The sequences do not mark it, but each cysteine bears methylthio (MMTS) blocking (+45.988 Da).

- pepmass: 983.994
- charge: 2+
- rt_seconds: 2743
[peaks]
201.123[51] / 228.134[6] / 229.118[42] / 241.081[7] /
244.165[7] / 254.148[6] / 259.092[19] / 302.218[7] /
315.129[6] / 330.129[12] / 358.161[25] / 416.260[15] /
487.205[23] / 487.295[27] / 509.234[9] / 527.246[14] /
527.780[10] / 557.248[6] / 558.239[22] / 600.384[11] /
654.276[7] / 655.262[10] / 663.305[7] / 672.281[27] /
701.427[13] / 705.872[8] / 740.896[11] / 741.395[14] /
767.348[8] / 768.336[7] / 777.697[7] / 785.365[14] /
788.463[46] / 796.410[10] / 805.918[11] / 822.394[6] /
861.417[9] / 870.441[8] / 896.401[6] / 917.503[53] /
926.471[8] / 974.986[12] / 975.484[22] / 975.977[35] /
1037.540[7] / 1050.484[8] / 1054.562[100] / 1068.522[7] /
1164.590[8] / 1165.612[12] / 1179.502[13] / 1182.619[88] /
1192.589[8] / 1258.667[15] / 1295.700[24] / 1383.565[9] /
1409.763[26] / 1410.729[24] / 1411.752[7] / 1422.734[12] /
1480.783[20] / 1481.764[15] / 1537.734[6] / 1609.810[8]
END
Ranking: {"DLEEANIQHESTLANLR[+14.0157]": "very likely, 90%"}
PTMs: methylation on R17
Chemical formula: C82H135N25O31
Calculated monoisotopic mass: 1965.9756 Da
Share of listed intensity explained: 77%
Bonds covered: 15 of 16
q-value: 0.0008
Precursor neutral mass: 1965.973 Da
Order taken from the database: L16-R17
What each peak is: 1054.562 [y9]; 1182.619 [y10]; 917.503 [y8]; 201.123 [a2]; 788.463 [y7]; 229.118 [b2]; 975.977 [parent-NH3++ 13C]; 672.281 [b6]; 487.295 [y4]; 358.161 [b3]; 1295.700 [y11]; 487.205 [b4]; 975.484 [parent-NH3++]; 558.239 [b5]; 1480.783 [y13]; 259.092 [int EE]; 416.260 [y3]; 785.365 [b7]; 741.395 [y13++ 13C]; 701.427 [y6]; 974.986 [parent-H2O++]; 330.129 [int EEA]; 740.896 [y13++]; 600.384 [y5]; 655.262 [b6-NH3]; 796.410 [y14-H2O++]; 527.780 [y9++]; 861.417 [y15-NH3++]; 1609.810 [y14]; 1050.484 [b9]; 926.471 [y16++]; 767.348 [b7-H2O]; 654.276 [b6-H2O]; 302.218 [y2]; 241.081 [int EE-H2O]; 768.336 [b7-NH3]; 1037.540 [y9-NH3]; 896.401 [b8-NH3]; 315.129 [int EAN]; 228.134 [int NI]

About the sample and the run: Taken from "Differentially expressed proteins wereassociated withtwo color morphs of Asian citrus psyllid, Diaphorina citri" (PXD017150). The sample analysed here came from Diaphorina citri. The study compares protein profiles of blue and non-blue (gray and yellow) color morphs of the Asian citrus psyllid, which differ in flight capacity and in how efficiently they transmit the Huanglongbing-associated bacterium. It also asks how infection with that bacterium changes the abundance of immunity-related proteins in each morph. Digestion of the proteins employed trypsin. Acquisition instrument: Q Exactive.